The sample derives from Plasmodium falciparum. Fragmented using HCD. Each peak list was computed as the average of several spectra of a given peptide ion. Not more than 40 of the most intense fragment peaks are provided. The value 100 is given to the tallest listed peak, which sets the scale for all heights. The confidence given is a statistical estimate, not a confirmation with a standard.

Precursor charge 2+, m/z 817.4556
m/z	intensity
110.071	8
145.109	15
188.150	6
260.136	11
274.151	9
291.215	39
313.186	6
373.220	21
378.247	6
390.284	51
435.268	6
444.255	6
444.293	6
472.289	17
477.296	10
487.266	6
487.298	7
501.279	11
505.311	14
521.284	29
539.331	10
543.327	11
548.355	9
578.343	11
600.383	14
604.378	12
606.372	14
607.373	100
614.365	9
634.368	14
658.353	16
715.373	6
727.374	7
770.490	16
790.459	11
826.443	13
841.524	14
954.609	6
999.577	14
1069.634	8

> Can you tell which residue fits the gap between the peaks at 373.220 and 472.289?
For a gap of 99.069, the match is valine (V), with residue mass 99.068.

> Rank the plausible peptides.
(itraq4)-EVVADSVWVDVK(itraq4)
Estimated probability: 99%

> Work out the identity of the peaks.
cleaved tag = 145.11, b1 = 274.15, y1 = 291.22, b2 = 373.22, y2 = 390.28, a3 = 444.29, b3 = 472.29, y3-H2O = 487.30, y3 = 505.31, b4 = 543.33, y4 = 604.38, b5 = 658.35, b6-H2O = 727.37, y5 = 790.46, b7-H2O = 826.44

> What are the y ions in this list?
y1, y2, y3, y4 and y5.